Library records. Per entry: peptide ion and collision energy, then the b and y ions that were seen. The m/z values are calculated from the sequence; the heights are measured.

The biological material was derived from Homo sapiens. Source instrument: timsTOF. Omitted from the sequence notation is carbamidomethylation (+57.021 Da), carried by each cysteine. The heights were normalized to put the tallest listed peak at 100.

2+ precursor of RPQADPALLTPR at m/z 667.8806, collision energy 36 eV
373.219  48 = y_3
568.284  50 = b_5
736.374  59 = b_7
767.477  100 = y_7
1063.589  34 = b_10

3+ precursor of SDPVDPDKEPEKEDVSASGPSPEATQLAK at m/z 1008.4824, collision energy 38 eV
760.420  48 = y_7
840.884  40 = b_15++
857.473  30 = y_8
991.945  100 = b_19++
1040.471  24 = b_20++
1041.557  35 = y_10
1185.611  48 = y_12

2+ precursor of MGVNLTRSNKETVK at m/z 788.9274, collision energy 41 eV
347.229  91 = y_3
476.271  79 = y_4
616.312  100 = b_6
718.409  99 = y_6
859.445  48 = b_8
1230.626  74 = b_11

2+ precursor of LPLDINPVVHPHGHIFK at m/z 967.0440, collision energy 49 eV
294.181  74 = y_2
324.228  23 = b_3
407.265  37 = y_3
439.255  68 = b_4
544.324  40 = y_4
552.339  26 = b_5
601.346  21 = y_5
666.382  100 = b_6
738.405  45 = y_6
763.435  43 = b_7
835.457  28 = y_7
862.503  48 = b_8
972.516  31 = y_8
1098.631  58 = b_10
1170.653  24 = y_10
1267.706  19 = y_11
1381.749  34 = y_12

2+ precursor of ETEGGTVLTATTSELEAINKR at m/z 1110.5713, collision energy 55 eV
530.341  99 = y_4
575.231  57 = b_6
601.378  13 = y_5
674.299  90 = b_7
787.383  33 = b_8
843.505  77 = y_7
888.431  54 = b_9
972.547  40 = y_8
1160.627  28 = y_10
1248.595  100 = b_13
1261.675  23 = y_11
1332.712  86 = y_12
1433.759  69 = y_13
1546.844  29 = y_14

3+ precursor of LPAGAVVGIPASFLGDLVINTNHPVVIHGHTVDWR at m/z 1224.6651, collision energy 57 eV
361.198  66 = y_2
410.240  67 = b_5
509.308  100 = b_6
608.377  86 = b_7
665.398  89 = b_8
708.381  37 = y_12++
776.910  79 = y_13++
778.482  29 = b_9
870.422  39 = y_7
875.535  41 = b_10
884.456  19 = y_15++
1129.121  28 = b_23++
1219.633  38 = y_10
1246.661  81 = y_22++
1320.196  93 = y_23++
1447.757  50 = y_26++
1532.809  30 = y_28++

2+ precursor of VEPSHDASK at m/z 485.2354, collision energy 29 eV
305.182  56 = y_3
420.209  40 = y_4
557.268  29 = y_5
644.300  100 = y_6
741.353  42 = y_7

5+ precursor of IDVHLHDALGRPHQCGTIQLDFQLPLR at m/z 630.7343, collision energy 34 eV
385.256  100 = y_3
415.711  43 = b_7++
465.246  40 = b_4
498.340  46 = y_4
501.293  26 = y_8++
578.330  33 = b_5
626.398  63 = y_5
731.389  4 = b_13++
773.467  42 = y_6
795.418  25 = b_14++
830.416  31 = b_7
888.494  21 = y_7
903.944  69 = b_16++
954.468  35 = b_17++
1001.578  14 = y_8
1011.010  34 = b_18++
1014.537  11 = b_9
1071.558  26 = b_10
1129.636  26 = y_9
1189.095  23 = b_21++
1227.659  4 = b_11

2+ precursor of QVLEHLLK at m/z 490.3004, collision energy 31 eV
260.197  63 = y_2
373.281  57 = y_3
510.340  54 = y_4
607.320  54 = b_5
639.382  89 = y_5
752.466  100 = y_6
851.535  54 = y_7

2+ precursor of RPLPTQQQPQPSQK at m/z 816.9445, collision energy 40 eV
459.256  100 = y_4
684.367  33 = y_6
693.404  35 = b_6
821.463  13 = b_7
949.521  21 = b_8
1174.633  22 = b_10
1358.718  19 = b_12

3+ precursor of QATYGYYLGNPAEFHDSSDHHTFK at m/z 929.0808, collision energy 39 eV
301.151  15 = b_3
395.229  44 = y_3
464.214  43 = b_4
521.235  35 = b_5
605.765  40 = y_10++
669.347  12 = y_5
684.299  40 = b_6
827.866  53 = y_14++
847.362  5 = b_7
871.406  12 = y_7
884.887  33 = y_15++
913.398  100 = y_16++
914.402  27 = b_16++
960.446  24 = b_8
969.940  40 = y_17++
1051.472  49 = y_18++
1073.465  27 = y_9
1133.003  40 = y_19++
1161.514  26 = y_20++

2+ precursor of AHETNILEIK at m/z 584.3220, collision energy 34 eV
209.103  33 = b_2
260.197  37 = y_2
338.146  48 = b_3
389.239  34 = y_3
439.194  25 = b_4
502.324  49 = y_4
553.237  92 = b_5
615.408  60 = y_5
666.321  44 = b_6
729.451  91 = y_6
779.405  50 = b_7
830.498  58 = y_7
908.447  100 = b_8
959.541  37 = y_8
1021.531  24 = b_9